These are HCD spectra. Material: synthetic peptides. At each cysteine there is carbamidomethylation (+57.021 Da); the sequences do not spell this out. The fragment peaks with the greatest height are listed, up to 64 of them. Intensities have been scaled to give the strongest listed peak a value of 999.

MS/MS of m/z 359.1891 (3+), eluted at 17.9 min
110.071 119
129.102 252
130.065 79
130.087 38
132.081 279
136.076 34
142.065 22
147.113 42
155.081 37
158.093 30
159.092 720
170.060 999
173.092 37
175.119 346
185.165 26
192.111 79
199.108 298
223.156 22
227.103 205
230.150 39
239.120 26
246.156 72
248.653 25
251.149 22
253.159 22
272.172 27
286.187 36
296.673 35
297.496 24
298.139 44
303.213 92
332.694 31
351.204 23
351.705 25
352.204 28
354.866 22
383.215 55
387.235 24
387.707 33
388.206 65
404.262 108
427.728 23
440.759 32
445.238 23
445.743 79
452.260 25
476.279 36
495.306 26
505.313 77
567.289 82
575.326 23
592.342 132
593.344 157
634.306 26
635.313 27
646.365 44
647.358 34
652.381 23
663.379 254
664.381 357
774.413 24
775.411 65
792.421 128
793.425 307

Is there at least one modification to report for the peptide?
None.

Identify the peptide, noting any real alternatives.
{"WPEASTTKR": "99%"}

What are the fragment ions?
158.093 y1-NH3; 159.092 Imm-W; 175.119 y1; 253.159 y4++; 286.187 y2-NH3; 296.673 y5++; 298.139 PEA internal; 303.213 y2; 387.235 y3-NH3; 387.707 y7-H2O++; 404.262 y3; 445.238 y8++; 505.313 y4; 592.342 y5; 663.379 y6; 774.413 y7-H2O; 792.421 y7

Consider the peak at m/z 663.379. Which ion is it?
m/z 663.379 is assigned as y6, that is, the last 6 residues (ASTTKR), charge 1+.

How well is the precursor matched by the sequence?
With a calculated m/z of 359.1892, the error comes to -0.3 ppm.